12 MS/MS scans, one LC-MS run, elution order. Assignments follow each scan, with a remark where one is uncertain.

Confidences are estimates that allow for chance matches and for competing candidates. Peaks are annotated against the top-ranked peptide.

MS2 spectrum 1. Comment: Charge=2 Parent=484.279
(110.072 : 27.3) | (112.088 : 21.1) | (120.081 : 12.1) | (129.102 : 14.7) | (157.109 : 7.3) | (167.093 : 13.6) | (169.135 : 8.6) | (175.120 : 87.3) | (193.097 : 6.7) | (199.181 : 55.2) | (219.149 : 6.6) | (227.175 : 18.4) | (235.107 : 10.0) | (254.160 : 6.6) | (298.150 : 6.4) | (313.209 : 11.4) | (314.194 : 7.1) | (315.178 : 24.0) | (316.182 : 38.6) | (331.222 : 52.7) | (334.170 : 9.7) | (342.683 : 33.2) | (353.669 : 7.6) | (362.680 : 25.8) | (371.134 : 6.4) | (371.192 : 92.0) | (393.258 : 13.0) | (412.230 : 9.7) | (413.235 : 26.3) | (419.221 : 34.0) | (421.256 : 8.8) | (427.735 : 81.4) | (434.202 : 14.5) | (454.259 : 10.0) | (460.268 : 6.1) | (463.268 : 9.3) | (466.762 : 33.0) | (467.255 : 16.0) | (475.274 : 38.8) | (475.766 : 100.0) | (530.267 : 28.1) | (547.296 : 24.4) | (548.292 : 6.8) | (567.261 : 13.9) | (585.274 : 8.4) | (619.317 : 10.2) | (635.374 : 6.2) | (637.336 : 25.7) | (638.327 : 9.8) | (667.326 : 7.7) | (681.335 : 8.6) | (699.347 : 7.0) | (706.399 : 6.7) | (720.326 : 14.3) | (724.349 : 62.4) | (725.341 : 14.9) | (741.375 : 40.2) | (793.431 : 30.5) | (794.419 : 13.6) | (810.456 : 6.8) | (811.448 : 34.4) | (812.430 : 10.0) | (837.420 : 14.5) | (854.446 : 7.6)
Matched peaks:
mz,ion
175.120,y1
331.222,y2
460.268,y3
547.296,y4
342.683,y5++
741.375,y6
371.192,y6++
854.446,y7
427.735,y7++
227.175,b2
421.256,b4
637.336,b6
793.431,b7
157.109,y1-H2O
313.209,y2-H2O
314.194,y2-NH3
530.267,y4-NH3
667.326,y5-NH3
334.170,y5-NH3++
724.349,y6-NH3
362.680,y6-NH3++
837.420,y7-NH3
419.221,y7-NH3++
619.317,b6-H2O
199.181,a2
475.274,p-H2O++
475.766,p-NH3++
110.072,imm(H)
112.088,imm(R-NH3)
Top hit: ILGHSERR
Estimated confidence: secure
Next best: none found
Molecular formula: C40H70N16O12
Backbone bonds with an ion: 7 of 7
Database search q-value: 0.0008
Termini: one end was not made by the enzyme
Residues the ladder does not order: none

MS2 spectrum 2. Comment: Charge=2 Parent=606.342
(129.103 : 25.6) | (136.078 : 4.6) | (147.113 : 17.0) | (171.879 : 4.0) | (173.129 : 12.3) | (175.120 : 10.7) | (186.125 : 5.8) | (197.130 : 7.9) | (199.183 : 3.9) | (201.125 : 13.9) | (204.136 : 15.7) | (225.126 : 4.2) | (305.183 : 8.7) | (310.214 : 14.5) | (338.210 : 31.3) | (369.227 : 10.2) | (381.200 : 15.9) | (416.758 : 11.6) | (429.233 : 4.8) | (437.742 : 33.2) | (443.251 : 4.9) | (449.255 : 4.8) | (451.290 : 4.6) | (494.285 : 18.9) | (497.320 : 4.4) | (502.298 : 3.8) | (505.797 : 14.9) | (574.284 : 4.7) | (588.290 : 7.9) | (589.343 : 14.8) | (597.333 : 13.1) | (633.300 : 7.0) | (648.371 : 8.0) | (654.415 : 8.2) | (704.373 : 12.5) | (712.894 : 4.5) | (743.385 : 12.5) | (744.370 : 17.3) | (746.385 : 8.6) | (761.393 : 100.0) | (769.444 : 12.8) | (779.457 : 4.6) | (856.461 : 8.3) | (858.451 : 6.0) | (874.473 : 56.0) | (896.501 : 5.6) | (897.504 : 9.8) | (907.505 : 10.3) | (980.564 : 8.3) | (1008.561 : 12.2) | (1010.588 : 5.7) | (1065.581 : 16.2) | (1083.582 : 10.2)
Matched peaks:
mz,ion
147.113,y1
204.136,y2
305.183,y3
589.343,y5
704.373,y6
761.393,y7
381.200,y7++
874.473,y8
437.742,y8++
494.285,y9++
225.126,b2
338.210,b3
451.290,b4
907.505,b8
1008.561,b9
1065.581,b10
129.103,y1-H2O
186.125,y2-H2O
743.385,y7-H2O
744.370,y7-NH3
856.461,y8-H2O
429.233,y8-NH3++
197.130,a2
310.214,a3
597.333,p-H2O++
Top hit: [Glu->pyro-Glu]-ELILGDRQTGK
Estimated confidence: favoured
Next best: none found

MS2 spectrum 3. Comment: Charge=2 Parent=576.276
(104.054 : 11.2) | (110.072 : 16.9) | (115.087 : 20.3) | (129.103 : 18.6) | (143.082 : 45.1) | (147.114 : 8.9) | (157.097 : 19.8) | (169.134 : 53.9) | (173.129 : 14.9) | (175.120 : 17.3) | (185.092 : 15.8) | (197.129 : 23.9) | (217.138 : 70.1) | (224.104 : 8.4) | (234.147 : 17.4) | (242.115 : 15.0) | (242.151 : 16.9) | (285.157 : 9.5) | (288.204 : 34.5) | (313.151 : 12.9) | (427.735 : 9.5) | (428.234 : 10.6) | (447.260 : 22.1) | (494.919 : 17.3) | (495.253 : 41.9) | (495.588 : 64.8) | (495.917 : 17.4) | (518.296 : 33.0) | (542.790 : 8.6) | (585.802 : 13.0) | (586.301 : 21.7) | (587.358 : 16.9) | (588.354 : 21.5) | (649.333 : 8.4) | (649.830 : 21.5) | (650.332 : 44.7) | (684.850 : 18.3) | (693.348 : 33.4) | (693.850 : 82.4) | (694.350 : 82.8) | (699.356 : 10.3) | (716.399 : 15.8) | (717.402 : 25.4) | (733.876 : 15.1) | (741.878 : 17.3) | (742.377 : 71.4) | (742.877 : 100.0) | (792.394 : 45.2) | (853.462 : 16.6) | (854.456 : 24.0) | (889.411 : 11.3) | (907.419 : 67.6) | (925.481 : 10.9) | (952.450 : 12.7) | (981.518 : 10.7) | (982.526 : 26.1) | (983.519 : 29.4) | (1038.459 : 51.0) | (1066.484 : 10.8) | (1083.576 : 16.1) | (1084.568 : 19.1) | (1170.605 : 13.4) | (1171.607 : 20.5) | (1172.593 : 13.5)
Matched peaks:
mz,ion
147.114,y1
234.147,y2
447.260,y5
518.296,y6
792.394,y8
907.419,y9
1038.459,y10
129.103,y1-H2O
889.411,y9-H2O
217.138,a2
104.054,imm(M)
Top hit: IMDE[Dehydrated]YAGGVSK
Estimated confidence: favoured
Next best: IMD[Dehydrated]EYAGGVSK - outside chance
Too few site-determining ions to place the modification firmly.

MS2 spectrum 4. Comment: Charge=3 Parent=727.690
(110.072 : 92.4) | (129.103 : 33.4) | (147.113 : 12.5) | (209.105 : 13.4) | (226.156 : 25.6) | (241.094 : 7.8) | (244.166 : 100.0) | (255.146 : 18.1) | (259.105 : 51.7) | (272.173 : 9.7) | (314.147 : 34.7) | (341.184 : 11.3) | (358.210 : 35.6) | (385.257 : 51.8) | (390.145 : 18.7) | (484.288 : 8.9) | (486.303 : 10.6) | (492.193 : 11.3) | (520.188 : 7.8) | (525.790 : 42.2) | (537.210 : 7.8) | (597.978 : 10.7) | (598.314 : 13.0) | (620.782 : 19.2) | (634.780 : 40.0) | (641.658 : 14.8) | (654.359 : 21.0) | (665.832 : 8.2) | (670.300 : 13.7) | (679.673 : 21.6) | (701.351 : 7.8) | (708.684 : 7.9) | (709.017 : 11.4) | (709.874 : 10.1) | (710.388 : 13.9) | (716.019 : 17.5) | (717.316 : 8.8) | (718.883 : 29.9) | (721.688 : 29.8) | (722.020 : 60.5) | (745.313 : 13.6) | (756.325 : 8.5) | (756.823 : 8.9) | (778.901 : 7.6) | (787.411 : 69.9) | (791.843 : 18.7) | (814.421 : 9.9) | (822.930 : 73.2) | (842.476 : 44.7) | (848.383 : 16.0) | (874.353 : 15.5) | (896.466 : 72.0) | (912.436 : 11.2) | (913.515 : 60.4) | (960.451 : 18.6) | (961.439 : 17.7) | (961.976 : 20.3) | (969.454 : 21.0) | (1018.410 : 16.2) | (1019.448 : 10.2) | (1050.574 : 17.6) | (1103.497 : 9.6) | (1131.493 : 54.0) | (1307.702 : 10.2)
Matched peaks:
mz,ion
147.113,y1
244.166,y2
358.210,y3
486.303,y4
842.476,y8
913.515,y9
1050.574,y10
525.790,y10++
1307.702,y13
654.359,y13++
718.883,y14++
787.411,y15++
822.930,y16++
896.466,y17++
961.976,y18++
641.658,y18+++
679.673,y19+++
708.684,y20+++
259.105,b3
390.145,b4
537.210,b5
745.313,b7
874.353,b8
1018.410,b10
1131.493,b11
634.780,b12++
670.300,b13++
756.325,b15++
791.843,b16++
848.383,b17++
912.436,b18++
969.454,b19++
129.103,y1-H2O
226.156,y2-H2O
341.184,y3-NH3
709.874,y14-H2O++
778.901,y15-NH3++
814.421,y16-NH3++
241.094,b3-H2O
520.188,b5-NH3
960.451,b19-H2O++
717.316,a7
1103.497,a11
721.688,p-H2O+++
722.020,p-NH3+++
209.105,AH internal
110.072,imm(H)
709.017,y20+++ isotope
756.823,b15++ isotope
Top hit: GSNMFAHESGIHADGALKNPK
Estimated confidence: secure
Next best: none found
Molecular formula: C93H145N29O30S
Backbone bonds with an ion: 18 of 20
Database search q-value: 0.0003
Termini: one end was not made by the enzyme
Residues the ladder does not order: S9-G10, D14-G15

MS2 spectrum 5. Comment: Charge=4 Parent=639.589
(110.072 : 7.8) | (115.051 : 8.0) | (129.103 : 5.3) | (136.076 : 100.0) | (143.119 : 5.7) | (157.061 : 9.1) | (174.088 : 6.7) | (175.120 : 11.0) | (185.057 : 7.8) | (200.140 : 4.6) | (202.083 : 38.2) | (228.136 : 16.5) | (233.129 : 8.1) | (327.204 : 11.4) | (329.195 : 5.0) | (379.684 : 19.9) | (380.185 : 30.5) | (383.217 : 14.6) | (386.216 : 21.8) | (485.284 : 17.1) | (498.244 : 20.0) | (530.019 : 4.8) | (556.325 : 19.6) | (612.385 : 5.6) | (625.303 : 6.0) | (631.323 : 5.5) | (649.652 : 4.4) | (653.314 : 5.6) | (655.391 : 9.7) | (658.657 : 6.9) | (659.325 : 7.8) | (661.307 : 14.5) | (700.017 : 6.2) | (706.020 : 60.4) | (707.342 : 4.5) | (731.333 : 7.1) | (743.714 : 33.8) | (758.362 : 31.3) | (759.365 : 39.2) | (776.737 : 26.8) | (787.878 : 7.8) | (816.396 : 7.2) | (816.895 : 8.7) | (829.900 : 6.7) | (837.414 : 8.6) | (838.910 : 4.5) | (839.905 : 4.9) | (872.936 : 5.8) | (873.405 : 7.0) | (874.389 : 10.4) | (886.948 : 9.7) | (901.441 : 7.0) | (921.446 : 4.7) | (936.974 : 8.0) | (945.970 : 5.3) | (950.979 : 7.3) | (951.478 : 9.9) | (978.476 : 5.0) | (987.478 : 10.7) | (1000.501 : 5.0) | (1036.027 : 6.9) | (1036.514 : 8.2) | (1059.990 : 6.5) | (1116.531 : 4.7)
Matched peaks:
mz,ion
175.120,y1
329.195,y3
386.216,y4
485.284,y5
556.325,y6
655.391,y7
921.446,y9
978.476,y10
706.020,y20+++
743.714,y21+++
776.737,y22+++
115.051,b2
228.136,b3
327.204,b4
901.441,b17++
950.979,b18++
1000.501,b19++
1036.027,b20++
936.974,y18-NH3++
200.140,a3
951.478,b18++ isotope
Top hit: GGIVLPETAKEKPQEGEVVAVGPGR + a potassium ion in place of a proton (+37.956 Da) (site open)
Estimated confidence: probable
Next best: none found

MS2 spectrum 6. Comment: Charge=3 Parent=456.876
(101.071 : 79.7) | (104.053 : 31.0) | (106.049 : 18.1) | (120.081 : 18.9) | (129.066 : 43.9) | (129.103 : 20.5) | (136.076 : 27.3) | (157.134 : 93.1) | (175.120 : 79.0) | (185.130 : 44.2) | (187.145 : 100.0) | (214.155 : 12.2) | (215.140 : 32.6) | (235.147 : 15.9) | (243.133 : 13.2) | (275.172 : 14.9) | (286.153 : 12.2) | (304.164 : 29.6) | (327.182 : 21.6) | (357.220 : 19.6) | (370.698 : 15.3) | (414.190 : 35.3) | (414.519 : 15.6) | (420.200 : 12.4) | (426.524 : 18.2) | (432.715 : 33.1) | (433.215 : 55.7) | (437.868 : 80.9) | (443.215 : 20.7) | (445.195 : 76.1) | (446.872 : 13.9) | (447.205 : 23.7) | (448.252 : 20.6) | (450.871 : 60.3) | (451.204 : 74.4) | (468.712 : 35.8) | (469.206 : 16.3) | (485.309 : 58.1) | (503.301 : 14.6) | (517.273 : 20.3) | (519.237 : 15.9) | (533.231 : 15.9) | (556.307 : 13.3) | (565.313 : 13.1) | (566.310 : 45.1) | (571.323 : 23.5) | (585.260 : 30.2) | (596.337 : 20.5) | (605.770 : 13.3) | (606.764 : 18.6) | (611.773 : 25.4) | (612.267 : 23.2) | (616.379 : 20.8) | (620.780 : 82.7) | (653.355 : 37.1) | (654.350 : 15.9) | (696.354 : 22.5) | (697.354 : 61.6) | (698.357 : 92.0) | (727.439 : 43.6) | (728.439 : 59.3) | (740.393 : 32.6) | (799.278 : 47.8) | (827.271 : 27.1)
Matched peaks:
mz,ion
175.120,y1
304.164,y2
585.260,y10++
620.780,y11++
414.190,y11+++
437.868,y12+++
129.066,b2
556.307,b7
286.153,y2-H2O
611.773,y11-H2O++
612.267,y11-NH3++
101.071,a2
450.871,p-H2O+++
451.204,p-NH3+++
Top hit: GAAGVSLLNDEER with a calcium ion in place of two protons (+37.947 Da); the site is not settled
Estimated confidence: uncertain
Next best: none found

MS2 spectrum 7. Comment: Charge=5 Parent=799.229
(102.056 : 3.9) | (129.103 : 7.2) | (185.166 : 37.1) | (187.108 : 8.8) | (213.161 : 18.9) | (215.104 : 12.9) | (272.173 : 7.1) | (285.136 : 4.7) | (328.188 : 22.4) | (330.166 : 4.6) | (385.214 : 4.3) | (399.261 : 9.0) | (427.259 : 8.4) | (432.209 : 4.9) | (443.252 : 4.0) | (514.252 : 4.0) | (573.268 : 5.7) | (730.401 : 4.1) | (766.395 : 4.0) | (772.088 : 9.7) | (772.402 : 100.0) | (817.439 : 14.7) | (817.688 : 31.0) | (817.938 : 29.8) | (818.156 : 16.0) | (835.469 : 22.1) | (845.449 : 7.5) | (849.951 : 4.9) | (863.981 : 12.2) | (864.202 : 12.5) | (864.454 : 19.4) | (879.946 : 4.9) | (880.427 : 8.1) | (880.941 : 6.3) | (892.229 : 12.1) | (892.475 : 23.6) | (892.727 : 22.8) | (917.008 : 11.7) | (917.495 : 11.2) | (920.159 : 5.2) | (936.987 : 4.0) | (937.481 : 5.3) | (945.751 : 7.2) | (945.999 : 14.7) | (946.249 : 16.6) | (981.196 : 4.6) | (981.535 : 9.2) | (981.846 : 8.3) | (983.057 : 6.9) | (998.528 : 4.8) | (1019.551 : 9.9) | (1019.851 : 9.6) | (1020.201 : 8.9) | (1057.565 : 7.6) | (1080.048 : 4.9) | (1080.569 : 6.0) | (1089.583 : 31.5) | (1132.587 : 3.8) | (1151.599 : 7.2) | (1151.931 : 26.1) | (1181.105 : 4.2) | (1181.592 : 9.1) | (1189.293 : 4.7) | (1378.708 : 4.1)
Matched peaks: no ion series assigned
Top hit: unknown

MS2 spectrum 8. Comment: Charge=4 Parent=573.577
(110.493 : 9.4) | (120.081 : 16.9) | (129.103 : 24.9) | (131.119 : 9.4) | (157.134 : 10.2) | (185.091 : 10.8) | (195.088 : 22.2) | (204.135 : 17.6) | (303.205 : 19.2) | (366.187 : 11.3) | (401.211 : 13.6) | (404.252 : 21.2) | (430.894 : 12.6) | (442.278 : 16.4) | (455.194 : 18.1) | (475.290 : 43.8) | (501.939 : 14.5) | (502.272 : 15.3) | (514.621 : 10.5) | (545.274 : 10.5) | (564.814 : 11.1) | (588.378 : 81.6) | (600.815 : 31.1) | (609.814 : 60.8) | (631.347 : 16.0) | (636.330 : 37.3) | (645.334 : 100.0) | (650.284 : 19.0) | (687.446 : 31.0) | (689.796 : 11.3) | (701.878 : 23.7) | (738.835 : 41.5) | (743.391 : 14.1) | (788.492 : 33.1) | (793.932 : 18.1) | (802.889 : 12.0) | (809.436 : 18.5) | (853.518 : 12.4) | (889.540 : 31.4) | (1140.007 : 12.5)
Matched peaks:
mz,ion
204.135,y2
303.205,y3
404.252,y4
475.290,y5
588.378,y6
687.446,y7
788.492,y8
889.540,y9
195.088,b2
366.187,b7++
609.814,b12++
645.334,b13++
701.878,b14++
501.939,b15+++
129.103,y1-H2O
600.815,b12-H2O++
636.330,b13-H2O++
743.391,b15-H2O++
793.932,b16-H2O++
502.272,b15+++ isotope
Top hit: GHVDHGKTTLTAAITTVLATVGK
Estimated confidence: secure
Next best: none found
Molecular formula: C100H171N29O32
Backbone bonds with an ion: 12 of 22
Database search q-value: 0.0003
Termini: one end was not made by the enzyme
Residues the ladder does not order: G1-H2, V3-K7, T8-A12, G22-K23

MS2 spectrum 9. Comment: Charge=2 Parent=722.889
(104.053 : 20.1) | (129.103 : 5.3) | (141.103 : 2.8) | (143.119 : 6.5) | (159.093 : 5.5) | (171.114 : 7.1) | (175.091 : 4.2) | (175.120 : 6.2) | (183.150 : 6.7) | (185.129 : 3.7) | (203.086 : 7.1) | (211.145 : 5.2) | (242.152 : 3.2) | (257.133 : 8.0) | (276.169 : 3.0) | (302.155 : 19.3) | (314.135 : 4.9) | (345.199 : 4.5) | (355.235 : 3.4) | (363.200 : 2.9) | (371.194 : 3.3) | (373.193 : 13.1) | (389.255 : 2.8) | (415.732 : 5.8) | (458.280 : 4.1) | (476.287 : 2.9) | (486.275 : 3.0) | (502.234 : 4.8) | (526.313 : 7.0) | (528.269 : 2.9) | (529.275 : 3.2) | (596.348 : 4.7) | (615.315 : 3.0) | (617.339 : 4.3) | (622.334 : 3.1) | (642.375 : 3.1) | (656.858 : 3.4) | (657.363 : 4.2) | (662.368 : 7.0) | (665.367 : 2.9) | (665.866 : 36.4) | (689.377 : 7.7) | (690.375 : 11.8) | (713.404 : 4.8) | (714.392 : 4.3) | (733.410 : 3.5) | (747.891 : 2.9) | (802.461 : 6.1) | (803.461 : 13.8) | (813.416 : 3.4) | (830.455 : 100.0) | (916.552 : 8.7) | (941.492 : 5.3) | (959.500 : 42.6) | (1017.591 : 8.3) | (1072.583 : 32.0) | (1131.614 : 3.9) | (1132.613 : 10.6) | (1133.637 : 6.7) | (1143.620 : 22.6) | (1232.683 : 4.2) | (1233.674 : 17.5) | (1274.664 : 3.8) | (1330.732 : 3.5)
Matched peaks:
mz,ion
175.120,y1
363.200,y3
476.287,y4
662.368,y5
830.455,y7
415.732,y7++
959.500,y8
1072.583,y9
1143.620,y10
1274.664,y11
171.114,b2
302.155,b3
373.193,b4
486.275,b5
615.315,b6
941.492,y8-H2O
143.119,a2
345.199,a4
458.280,a5
175.091,MA-CO internal
185.129,AL internal
203.086,MA internal
104.053,imm(M)
159.093,imm(W)
Top hit: GLMALEPAWITSR
Estimated confidence: secure
Next best: none found
Molecular formula: C65H105N17O18S
Backbone bonds with an ion: 9 of 12
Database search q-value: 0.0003
Termini: one end was not made by the enzyme
Residues the ladder does not order: G1-L2, P7-A8, T11-S12

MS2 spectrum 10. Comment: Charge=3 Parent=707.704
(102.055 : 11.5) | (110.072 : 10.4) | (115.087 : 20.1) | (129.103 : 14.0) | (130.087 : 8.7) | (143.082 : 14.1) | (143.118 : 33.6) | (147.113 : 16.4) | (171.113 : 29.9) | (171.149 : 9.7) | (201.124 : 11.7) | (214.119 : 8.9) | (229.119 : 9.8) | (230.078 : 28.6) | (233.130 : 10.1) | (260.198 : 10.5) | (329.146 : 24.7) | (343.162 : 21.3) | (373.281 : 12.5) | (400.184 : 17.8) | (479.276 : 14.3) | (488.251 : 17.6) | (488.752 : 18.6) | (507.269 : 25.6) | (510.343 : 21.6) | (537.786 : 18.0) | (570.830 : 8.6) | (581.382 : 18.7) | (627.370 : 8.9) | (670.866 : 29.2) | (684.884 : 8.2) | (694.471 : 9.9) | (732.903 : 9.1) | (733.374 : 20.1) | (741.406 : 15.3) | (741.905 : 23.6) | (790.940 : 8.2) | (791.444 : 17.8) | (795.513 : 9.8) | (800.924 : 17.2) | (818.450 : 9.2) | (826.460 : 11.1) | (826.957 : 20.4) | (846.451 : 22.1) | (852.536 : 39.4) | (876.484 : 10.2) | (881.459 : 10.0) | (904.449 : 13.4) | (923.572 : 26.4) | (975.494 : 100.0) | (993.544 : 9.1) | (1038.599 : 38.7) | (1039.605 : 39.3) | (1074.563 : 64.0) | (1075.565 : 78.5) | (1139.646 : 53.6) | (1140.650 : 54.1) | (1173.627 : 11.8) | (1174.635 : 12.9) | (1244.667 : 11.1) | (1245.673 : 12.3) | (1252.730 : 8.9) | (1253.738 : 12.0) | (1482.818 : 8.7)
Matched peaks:
mz,ion
147.113,y1
143.082,b2
507.269,b5
846.451,b8
975.494,b9
488.251,b9++
1074.563,b10
537.786,b10++
1173.627,b11
1244.667,b12
129.103,y1-H2O
130.087,y1-NH3
201.124,y2-NH3
115.087,a2
479.276,a5
818.450,a8
102.055,imm(E)
110.072,imm(H)
488.752,b9++ isotope
1075.565,b10 isotope
1174.635,b11 isotope
1245.673,b12 isotope
Top hit: AALNHPELEVVAVN[Deamidated]DLTDAK via the M+1 peak
Estimated confidence: probable
Next best: none found
Molecular formula: C92H150N24O33
Backbone bonds with an ion: 8 of 19
Residues the ladder does not order: L3-H5, P6-L8, V13-A19

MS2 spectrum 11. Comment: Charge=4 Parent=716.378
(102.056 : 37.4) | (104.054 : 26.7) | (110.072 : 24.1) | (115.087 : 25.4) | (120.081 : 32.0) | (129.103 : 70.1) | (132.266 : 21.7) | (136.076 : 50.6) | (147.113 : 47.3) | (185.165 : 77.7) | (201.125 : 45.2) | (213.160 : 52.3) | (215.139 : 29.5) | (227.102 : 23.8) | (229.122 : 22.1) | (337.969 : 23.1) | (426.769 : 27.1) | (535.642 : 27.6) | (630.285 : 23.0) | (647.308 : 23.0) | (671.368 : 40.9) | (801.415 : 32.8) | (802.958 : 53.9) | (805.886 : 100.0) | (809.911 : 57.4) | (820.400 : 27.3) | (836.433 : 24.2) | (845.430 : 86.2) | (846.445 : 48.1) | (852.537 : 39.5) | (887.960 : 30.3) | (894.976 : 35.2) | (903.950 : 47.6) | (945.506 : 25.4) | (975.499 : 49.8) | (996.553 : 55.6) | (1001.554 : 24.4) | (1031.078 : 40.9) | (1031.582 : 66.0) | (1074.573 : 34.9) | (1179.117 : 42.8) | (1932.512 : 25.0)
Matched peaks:
mz,ion
147.113,y1
852.537,y8
426.769,y8++
809.911,y15++
845.430,y16++
894.976,y17++
846.445,b8
975.499,b9
1074.573,b10
805.886,b15++
129.103,y1-H2O
801.415,y15-NH3++
836.433,y16-H2O++
903.950,b17-H2O++
115.087,a2
215.139,LT internal
227.102,PE internal
102.056,imm(E)
110.072,imm(H)
Top hit: AALNHPELEVVAVNDLTDAGTLAHLLK with a potassium ion in place of a proton (+37.956 Da); the site is not settled
Estimated confidence: uncertain
Next best: none found

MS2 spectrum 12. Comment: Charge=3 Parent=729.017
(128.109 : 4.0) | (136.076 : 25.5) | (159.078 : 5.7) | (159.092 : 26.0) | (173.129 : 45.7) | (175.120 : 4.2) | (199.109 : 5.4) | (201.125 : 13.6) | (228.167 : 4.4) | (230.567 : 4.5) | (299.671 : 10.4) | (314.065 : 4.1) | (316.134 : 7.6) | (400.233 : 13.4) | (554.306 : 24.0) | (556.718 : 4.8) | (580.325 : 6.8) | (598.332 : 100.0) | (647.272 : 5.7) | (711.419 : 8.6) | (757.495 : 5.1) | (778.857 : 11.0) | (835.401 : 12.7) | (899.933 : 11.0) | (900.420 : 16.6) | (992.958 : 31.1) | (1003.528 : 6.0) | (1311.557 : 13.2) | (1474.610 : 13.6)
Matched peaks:
mz,ion
175.120,y1
400.233,y3
598.332,y5
299.671,y5++
711.419,y6
1003.528,y8
778.857,y13++
835.401,y14++
899.933,y15++
992.958,y16++
201.125,b2
1311.557,b11
1474.610,b12
580.325,y5-H2O
173.129,a2
199.109,PT internal
136.076,imm(Y)
159.092,imm(W)
Top hit: SIWELMDAVDEYIPTPQR, carrying a sodium ion in place of a proton (+21.982 Da) at an undetermined site
Estimated confidence: probable
Next best: none found

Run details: organism=Desulfofundulus sp. TPOSR. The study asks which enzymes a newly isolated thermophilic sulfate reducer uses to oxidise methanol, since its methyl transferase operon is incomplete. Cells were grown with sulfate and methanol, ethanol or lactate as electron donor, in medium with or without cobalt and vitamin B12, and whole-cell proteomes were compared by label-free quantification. Conditions of this sample: strain: TPOSR (DSM 110707); genome: GCF_011393055.1; material: cells; treatment: lactate (20 mM) as electron donor; time: mid-exponential phase. Proteins were digested with trypsin. Instrument: Orbitrap Exploris 480 (fragmentation by HCD).